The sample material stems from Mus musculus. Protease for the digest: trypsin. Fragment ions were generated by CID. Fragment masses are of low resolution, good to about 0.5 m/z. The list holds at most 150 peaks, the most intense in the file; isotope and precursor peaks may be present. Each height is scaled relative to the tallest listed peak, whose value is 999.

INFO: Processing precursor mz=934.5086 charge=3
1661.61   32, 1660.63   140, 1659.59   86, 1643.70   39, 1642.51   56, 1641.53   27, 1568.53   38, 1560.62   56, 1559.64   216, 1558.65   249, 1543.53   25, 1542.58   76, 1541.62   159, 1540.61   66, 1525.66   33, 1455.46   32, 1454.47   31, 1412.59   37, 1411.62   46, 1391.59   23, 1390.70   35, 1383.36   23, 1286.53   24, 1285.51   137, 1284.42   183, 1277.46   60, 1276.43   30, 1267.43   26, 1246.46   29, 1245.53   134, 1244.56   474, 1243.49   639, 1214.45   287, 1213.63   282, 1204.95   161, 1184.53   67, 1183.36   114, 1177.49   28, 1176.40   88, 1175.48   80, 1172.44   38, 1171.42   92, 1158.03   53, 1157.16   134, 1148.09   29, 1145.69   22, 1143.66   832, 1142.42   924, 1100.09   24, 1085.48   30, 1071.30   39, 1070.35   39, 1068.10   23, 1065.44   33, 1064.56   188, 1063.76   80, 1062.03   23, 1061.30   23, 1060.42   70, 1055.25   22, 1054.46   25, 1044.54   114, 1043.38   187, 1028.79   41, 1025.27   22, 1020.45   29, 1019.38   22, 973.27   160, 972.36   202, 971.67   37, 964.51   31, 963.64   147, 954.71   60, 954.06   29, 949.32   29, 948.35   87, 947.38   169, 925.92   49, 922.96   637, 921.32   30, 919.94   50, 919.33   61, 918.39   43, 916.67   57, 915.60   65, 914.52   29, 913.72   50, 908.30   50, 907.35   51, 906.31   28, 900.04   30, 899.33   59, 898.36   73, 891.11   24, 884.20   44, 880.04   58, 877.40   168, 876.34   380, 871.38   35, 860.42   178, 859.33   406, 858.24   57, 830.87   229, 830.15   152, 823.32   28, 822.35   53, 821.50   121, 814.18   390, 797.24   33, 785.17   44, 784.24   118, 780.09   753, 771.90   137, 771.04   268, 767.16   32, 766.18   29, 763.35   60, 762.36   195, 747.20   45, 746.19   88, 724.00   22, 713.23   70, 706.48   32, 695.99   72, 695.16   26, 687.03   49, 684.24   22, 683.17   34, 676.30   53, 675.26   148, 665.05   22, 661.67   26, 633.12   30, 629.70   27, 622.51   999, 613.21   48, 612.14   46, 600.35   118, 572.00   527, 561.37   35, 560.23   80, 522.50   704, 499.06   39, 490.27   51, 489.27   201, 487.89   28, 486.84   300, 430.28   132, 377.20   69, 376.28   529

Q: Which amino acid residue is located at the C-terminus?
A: It is lysine (K).

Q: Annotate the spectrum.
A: 376.28 y1, 377.20 y1 M+1, 486.84 b6²⁺, 489.27 y2, 490.27 y2 M+1, 560.23 y3, 561.37 y3 M+1, 633.12 b3, 675.26 y4, 676.30 y4 M+1, 746.19 b4, 747.20 b4 M+1, 762.36 y5, 780.09 y13²⁺, 814.18 b13²⁺, 821.50 y14-H2O²⁺, 830.87 y14²⁺, 859.33 b5, 860.42 b5 M+1, 876.34 y6, 877.40 y6 M+1, 947.38 y7, 948.35 y7 M+1, 963.64 b16²⁺, 972.36 b6, 973.27 b6 M+1, 1043.38 b7, 1044.54 b7 M+1, 1060.42 y8, 1061.30 y8 M+1, 1142.42 b8, 1157.16 b20²⁺, 1175.48 y9, 1213.63 b21²⁺, 1243.49 b9, 1244.56 b9 M+1, 1411.62 b11, 1412.59 b11 M+1, 1525.66 b12, 1541.62 y13-NH3, 1542.58 y13-NH3 M+1, 1558.65 y13, 1559.64 y13 M+1, 1659.59 y14

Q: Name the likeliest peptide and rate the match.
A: (tmt)-ENC(cam)LILAVTPANTDLANSDALK(tmt)
Estimated confidence: confident, 99%